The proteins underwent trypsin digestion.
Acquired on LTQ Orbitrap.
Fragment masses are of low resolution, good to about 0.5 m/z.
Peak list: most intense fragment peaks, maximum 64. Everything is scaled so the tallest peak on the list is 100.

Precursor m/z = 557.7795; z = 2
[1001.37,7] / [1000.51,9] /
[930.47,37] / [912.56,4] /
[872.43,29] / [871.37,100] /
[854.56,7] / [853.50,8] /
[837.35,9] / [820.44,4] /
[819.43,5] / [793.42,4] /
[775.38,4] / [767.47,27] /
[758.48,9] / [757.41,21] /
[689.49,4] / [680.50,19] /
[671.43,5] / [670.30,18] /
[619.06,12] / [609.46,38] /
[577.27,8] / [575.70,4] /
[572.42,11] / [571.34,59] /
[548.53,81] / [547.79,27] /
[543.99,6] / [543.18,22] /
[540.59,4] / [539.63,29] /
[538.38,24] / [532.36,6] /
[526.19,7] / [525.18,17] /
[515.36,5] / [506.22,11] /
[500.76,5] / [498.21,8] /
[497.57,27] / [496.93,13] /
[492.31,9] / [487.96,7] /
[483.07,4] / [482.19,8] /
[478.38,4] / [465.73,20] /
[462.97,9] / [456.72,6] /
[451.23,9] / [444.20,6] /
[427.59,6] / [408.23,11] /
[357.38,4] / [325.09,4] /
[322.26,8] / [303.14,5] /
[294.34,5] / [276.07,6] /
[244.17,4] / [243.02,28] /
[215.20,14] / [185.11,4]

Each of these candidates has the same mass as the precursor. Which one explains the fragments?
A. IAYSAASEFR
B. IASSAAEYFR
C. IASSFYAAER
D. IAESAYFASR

Option: A; peptide: IAYSAASEFR.

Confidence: secure, 99%
Matched peaks: y2 = 322.26 | y3 = 451.23 | y4 = 538.38 | y5 = 609.46 | y6 = 680.50 | y7 = 767.47 | y8 = 930.47 | y8^2 = 465.73 | b2 = 185.11 | b5 = 506.22 | b6 = 577.27 | b8 = 793.42 | b8-H2O = 775.38 | a5 = 478.38 | prec-H2O^2 = 548.53